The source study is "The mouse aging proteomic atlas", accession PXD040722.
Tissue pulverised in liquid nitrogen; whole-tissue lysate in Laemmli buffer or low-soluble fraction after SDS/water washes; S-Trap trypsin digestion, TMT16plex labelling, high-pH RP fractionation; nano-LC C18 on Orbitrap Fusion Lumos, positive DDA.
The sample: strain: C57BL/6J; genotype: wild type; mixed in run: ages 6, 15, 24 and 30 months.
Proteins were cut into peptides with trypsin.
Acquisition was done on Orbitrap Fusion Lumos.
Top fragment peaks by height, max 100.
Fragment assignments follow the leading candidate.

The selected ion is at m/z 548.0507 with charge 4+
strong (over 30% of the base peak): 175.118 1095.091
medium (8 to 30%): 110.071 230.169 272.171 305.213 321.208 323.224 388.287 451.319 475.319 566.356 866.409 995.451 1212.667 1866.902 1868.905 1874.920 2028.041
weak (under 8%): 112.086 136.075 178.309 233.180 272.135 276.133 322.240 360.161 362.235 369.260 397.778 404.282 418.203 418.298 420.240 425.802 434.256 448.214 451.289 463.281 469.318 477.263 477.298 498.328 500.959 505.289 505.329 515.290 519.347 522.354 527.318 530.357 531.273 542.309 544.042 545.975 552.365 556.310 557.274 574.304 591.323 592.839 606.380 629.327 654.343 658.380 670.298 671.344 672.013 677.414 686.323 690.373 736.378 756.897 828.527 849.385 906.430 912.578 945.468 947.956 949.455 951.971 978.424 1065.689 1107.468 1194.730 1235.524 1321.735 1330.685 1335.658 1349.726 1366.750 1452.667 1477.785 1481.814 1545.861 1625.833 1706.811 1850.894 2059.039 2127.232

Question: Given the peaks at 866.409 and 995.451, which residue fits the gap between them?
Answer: Between the peaks lies a gap of 129.042, matching glutamate (E), for which the residue mass is 129.043.

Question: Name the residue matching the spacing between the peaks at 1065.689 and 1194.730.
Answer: Measured gap 129.041 versus residue mass 129.043: a match to glutamate (E).

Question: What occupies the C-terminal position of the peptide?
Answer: R, that is, arginine.

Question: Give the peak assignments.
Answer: 112.086 (imm(R-NH3)), 136.075 (imm(Y)), 175.118 (y1), 272.135 (y2-H2O), 305.213 (tag ion), 369.260 (b1++), 418.203 (y3), 425.802 (b2++), 469.318 (b3++), 557.274 (y4-NH3), 574.304 (y4), 670.298 (y10++), 686.323 (y5-NH3), 849.385 (y6-NH3), 866.409 (y6), 978.424 (y7-NH3), 995.451 (y7), 1065.689 (b4), 1095.091 (precursor++), 1107.468 (y8-NH3), 1194.730 (b5), 1235.524 (y9-NH3), 1452.667 (y11)

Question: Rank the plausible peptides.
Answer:
1. [+304.2071]-K[+304.2071]LSQEEYERQDR - secure, 99%

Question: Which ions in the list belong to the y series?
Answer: y1, y3, y4, y6, y7, y10 and y11.